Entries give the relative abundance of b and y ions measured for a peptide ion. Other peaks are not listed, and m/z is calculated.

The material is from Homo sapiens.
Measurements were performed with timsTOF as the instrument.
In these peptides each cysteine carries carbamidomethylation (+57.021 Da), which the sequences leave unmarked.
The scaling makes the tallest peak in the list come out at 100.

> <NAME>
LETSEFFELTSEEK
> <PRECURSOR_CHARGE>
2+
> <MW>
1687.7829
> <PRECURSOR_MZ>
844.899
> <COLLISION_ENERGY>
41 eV
854.39 : 100.0 b7
276.16 : 48.4 y2
835.40 : 43.6 y7
593.28 : 37.8 y5
707.32 : 37.8 b6
706.36 : 32.4 y6
1129.54 : 27.1 y9
492.23 : 26.7 y4
560.26 : 26.7 b5
344.18 : 25.3 b3
1345.62 : 24.9 y11
405.20 : 22.7 y3
983.44 : 22.7 b8
1446.66 : 22.2 y12
1096.52 : 20.9 b9
243.13 : 19.6 b2
982.47 : 19.6 y8
1258.58 : 10.7 y10
431.21 : 5.8 b4
1575.71 : 4.0 y13

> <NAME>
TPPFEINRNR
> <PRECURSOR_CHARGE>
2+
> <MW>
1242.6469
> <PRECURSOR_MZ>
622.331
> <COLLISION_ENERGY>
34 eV
685.36 : 100.0 b6
559.31 : 84.3 y4
672.39 : 84.3 y5
199.11 : 82.7 b2
572.27 : 81.0 b5
443.23 : 71.1 b4
801.43 : 58.7 y6

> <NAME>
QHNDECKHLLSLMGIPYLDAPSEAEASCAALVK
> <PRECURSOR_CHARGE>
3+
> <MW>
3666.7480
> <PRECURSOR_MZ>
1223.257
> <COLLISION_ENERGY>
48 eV
888.93 : 100.0 b15++
1253.63 : 94.3 y24++
1153.57 : 58.1 y22++
946.46 : 48.4 y18++
819.44 : 43.6 y8
359.27 : 42.7 y3
1403.68 : 41.1 y14
1133.04 : 37.9 b19++
1168.56 : 37.9 b20++
832.39 : 25.0 b14++
430.30 : 24.2 y4
784.27 : 16.9 b6
1442.75 : 7.3 y27++

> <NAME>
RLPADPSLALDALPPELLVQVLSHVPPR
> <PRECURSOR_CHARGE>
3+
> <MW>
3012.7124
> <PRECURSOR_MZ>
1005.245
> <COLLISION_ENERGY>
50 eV
610.84 : 100.0 b12++
425.74 : 59.6 b8++
840.99 : 54.4 y15++
692.38 : 53.7 y6
575.32 : 52.9 b11++
553.31 : 52.2 b5
1032.59 : 27.9 y9
805.47 : 26.5 y7
1333.75 : 21.3 b13
369.22 : 9.6 y3

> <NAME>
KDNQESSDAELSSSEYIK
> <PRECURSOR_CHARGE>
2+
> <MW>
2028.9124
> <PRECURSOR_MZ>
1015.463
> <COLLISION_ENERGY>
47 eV
726.37 : 100.0 y6
1304.56 : 68.4 b12
1415.65 : 47.4 y13
789.34 : 46.3 b7
926.48 : 38.9 y8
552.30 : 31.6 y4
813.40 : 14.7 y7

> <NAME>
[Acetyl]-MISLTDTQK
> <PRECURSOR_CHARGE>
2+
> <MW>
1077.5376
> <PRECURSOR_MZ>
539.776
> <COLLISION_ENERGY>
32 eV
275.17 : 100.0 y2
792.41 : 86.0 y7
491.25 : 61.8 y4
287.14 : 55.4 b2
376.22 : 55.4 y3
905.49 : 42.7 y8
592.29 : 42.0 y5
374.17 : 40.8 b3
705.38 : 32.5 y6

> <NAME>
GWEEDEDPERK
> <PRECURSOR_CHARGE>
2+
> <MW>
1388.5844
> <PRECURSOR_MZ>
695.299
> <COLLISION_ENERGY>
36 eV
529.31 : 100.0 y4
861.29 : 67.6 b7
502.19 : 61.9 b4
373.15 : 41.4 b3
303.21 : 40.9 y2
617.22 : 39.0 b5
644.34 : 32.9 y5
244.11 : 26.7 b2
746.26 : 22.9 b6
1146.49 : 22.9 y9
773.38 : 21.4 y6
1017.45 : 21.4 y8
432.26 : 18.1 y3
888.41 : 11.4 y7

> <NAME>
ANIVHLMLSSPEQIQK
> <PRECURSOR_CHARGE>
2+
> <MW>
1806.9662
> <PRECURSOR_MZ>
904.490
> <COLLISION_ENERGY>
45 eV
742.41 : 100.0 y6
648.38 : 96.6 b6
535.30 : 93.6 b5
829.44 : 82.6 y7
398.24 : 66.4 b4
1029.56 : 56.6 y9
388.26 : 54.5 y3
1160.60 : 50.2 y10
1273.68 : 45.5 y11
892.51 : 36.6 b8
779.42 : 34.9 b7
299.17 : 31.9 b3
275.17 : 30.6 y2
916.47 : 26.8 y8
1420.73 : 25.5 b13
645.36 : 23.8 y5
1163.62 : 23.0 b11
1410.74 : 21.7 y12
979.54 : 11.9 b9
1292.67 : 7.7 b12
516.31 : 4.7 y4
1066.57 : 4.3 b10

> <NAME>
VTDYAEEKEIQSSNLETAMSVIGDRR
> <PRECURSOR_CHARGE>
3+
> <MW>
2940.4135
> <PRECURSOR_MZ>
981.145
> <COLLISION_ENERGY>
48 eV
797.87 : 100.0 b14++
1004.53 : 83.5 y9
882.44 : 64.6 y16++
1313.64 : 64.6 y23++
316.15 : 61.4 b3
697.33 : 56.3 b12++
1232.11 : 55.7 y22++
674.36 : 50.0 y12++
550.25 : 46.2 b5
553.29 : 46.2 y10++
331.22 : 44.9 y2
1196.59 : 44.3 y21++
1132.07 : 43.0 y20++
802.45 : 42.4 y7
818.41 : 40.5 y15++
503.27 : 39.9 y4
1003.50 : 39.9 y18++
401.73 : 39.2 y7++
1234.62 : 39.2 y11
938.98 : 37.4 y17++
1421.68 : 37.4 y25++
936.43 : 36.7 b8
679.29 : 35.4 b6
1178.56 : 34.8 b10
1105.58 : 34.2 y10
616.35 : 32.3 y5
774.89 : 31.6 y14++
1067.55 : 31.0 y19++
715.42 : 28.5 y6
808.34 : 27.9 b7
1371.16 : 22.8 y24++

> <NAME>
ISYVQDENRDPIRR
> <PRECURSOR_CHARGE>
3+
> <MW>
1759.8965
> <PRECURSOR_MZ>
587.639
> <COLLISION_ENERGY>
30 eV
780.90 : 100.0 y12++
824.41 : 86.0 y13++
585.80 : 59.8 y9++
271.18 : 58.1 y4++
699.37 : 53.6 y11++
201.12 : 47.5 b2
444.30 : 39.1 y3
541.36 : 34.6 y4
649.83 : 30.2 y10++
656.38 : 29.1 y5
463.77 : 26.2 y7++
331.22 : 24.6 y2
1220.55 : 15.1 b10
1105.53 : 5.6 b9